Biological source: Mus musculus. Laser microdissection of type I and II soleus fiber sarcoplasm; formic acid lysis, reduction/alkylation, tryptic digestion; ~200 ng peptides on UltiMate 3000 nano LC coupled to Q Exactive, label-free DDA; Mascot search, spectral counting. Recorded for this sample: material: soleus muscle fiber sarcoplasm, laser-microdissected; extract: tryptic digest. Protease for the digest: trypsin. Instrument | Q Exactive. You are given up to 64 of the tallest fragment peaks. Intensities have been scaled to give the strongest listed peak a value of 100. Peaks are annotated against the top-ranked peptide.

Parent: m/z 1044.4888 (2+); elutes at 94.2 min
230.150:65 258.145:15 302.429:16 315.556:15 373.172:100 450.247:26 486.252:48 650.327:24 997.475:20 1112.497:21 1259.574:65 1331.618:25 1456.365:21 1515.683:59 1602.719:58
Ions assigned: 230.15 -> a2 | 258.15 -> b2 | 373.17 -> b3 | 450.25 -> y3 | 486.25 -> b4 | 650.33 -> y5 | 997.48 -> y8 | 1112.50 -> y9 | 1259.57 -> y10 | 1515.68 -> y13 | 1602.72 -> y14
Candidate sequences:
1. (+57.02)-TVDLSGQAFDEAFAEFQR (fair)
Measured neutral mass: 2086.963 Da